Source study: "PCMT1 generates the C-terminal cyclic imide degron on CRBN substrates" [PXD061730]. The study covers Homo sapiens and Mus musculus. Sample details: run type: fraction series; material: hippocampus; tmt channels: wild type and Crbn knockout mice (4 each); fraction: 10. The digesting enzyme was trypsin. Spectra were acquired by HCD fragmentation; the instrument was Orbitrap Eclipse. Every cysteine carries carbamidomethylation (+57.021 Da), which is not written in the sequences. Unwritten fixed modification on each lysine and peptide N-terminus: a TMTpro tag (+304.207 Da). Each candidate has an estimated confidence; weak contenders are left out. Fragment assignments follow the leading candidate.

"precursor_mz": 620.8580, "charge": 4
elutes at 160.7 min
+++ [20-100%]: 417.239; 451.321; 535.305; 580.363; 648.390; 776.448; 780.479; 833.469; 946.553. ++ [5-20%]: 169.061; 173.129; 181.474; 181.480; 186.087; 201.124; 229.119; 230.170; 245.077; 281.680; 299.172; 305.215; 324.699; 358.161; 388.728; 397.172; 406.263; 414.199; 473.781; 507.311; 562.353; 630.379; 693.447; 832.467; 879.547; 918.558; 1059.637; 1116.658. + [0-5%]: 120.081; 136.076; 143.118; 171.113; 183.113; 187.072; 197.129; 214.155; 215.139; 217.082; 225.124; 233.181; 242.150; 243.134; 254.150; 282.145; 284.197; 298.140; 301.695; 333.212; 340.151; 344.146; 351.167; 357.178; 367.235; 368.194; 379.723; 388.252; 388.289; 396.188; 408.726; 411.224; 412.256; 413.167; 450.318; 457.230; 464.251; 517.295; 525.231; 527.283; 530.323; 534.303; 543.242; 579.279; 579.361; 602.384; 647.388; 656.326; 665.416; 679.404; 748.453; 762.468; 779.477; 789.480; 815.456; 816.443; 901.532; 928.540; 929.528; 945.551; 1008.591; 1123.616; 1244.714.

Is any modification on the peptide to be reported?
No reportable modification.

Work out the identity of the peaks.
| m/z | ion |
|---|---|
| 451.321 | y1 +K |
| 580.363 | y2 +E |
| 693.447 | y3 +L |
| 780.479 | y4 +S |
| 879.547 | y5 +V |
| 1008.591 | y6 +E |
| 1123.616 | y7 +D |
| 406.263 | b1 +T |
| 535.305 | b2 +E |
| 648.390 | b3 +L |
| 776.448 | b4 +Q |
| 833.469 | b5 +G |
| 946.553 | b6 +L |
| 1059.637 | b7 +I |
| 1116.658 | b8 +G |
| 1244.714 | b9 +Q |
| 562.353 | y2-H2O |
| 281.680 | y2-H2O++ |
| 762.468 | y4-H2O |
| 517.295 | b2-H2O |
| 630.379 | b3-H2O |
| 815.456 | b5-H2O |
| 816.443 | b5-NH3 |
| 928.540 | b6-H2O |
| 929.528 | b6-NH3 |
| 507.311 | a2 |
| 748.453 | a4 |
| 918.558 | a6 |
| 143.118 | int GL-CO |
| 171.113 | int GL |
| 173.129 | int SL-CO |
| 183.113 | int SL-H2O |
| 186.087 | int QG |
| 201.124 | int SL |
| 214.155 | int LQ-CO |
| 215.139 | int EL-CO |
| 217.082 | int DE-CO |
| 225.124 | int EL-H2O |
| 229.119 | int LD |
| 242.150 | int LQ |
| 243.134 | int EL |
| 245.077 | int DE |
| 284.197 | int GLI |
| 299.172 | int LQG |
| 340.151 | int LDE-H2O |
| 344.146 | int DEV |
| 357.178 | int QLD |
| 358.161 | int LDE |
| 412.256 | int LQGL |
| 414.199 | int GQLD |
| 457.230 | int LDEV |
| 305.215 | cleaved tag |

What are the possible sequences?
TELQGLIGQLDEVSLEK
How sure: high, 99%

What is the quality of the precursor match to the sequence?
Theoretical m/z = 620.8580, thus error = -0.1 ppm.

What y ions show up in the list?
y1, y2, y3, y4, y5, y6 and y7.

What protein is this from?
BAG family molecular chaperone regulator 5 (BAG5, Q9UL15, Homo sapiens), residues 308 to 324 (shared; other genes: 1).